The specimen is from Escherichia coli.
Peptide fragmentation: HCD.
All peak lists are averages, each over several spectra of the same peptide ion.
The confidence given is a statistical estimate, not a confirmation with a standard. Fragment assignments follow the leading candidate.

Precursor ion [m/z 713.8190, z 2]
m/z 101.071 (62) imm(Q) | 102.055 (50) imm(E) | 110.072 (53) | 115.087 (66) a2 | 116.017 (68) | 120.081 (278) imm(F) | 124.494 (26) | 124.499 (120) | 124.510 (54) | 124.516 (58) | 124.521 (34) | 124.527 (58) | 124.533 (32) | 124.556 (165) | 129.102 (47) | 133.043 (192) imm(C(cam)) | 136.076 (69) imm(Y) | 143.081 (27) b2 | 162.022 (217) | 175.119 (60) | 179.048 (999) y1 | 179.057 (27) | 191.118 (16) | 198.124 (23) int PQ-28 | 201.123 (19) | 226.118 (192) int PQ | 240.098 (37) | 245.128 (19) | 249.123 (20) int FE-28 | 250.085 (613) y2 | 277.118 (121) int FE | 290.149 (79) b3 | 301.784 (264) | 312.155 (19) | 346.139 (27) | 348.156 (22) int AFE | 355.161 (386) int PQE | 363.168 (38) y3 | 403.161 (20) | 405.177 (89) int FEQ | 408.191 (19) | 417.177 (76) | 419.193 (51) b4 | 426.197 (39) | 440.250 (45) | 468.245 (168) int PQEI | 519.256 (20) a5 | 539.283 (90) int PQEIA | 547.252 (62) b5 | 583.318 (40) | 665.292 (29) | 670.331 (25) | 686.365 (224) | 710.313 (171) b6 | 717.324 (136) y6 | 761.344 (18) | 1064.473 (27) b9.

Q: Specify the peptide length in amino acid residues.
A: The peptide has 12 residues.

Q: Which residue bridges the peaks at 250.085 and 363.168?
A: Delta = 113.083; match: leucine or isoleucine (L/I) (residue mass 113.084).

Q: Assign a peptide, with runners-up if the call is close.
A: AAFEQYPQEIAC(+57.02)
Certainty: very strong, 99%

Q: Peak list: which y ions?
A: y1, y2, y3 and y6.